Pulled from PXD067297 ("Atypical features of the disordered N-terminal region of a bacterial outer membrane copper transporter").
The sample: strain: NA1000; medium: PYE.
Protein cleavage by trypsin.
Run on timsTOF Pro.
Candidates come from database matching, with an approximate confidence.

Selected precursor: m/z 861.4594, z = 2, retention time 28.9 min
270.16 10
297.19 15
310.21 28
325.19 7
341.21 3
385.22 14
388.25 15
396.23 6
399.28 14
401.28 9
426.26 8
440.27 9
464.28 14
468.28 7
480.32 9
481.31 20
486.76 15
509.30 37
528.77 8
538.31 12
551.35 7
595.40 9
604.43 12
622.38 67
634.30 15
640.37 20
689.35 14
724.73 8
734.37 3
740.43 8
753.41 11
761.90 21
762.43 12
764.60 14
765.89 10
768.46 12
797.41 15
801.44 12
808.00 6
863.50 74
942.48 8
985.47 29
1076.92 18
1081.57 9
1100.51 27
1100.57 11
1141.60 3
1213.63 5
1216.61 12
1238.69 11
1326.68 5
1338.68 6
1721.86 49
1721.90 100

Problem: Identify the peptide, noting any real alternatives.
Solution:
#1 AGAPVLLDGC[Carbamidomethyl]QGVVHTK (confidence 90%)

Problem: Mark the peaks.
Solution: 385.22 (y3) | 640.37 (y6) | 985.47 (y9) | 1100.51 (y10) | 1326.68 (y12) | 761.90 (y14²⁺) | 797.41 (y15²⁺) | 396.23 (b5) | 509.30 (b6) | 622.38 (b7) | 481.31 (a6) | 1721.90 (precursor) | 310.21 (int PVL)

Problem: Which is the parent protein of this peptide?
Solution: Cysteine desulfurase (CCNA_01936, A0A0H3CAQ0), residues 195 to 211.

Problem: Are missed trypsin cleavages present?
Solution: Count: 0.

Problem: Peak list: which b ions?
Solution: b5, b6 and b7.

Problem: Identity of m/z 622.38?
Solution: m/z 622.38, ion b7, the first 7 residues (AGAPVLL), charge 1+.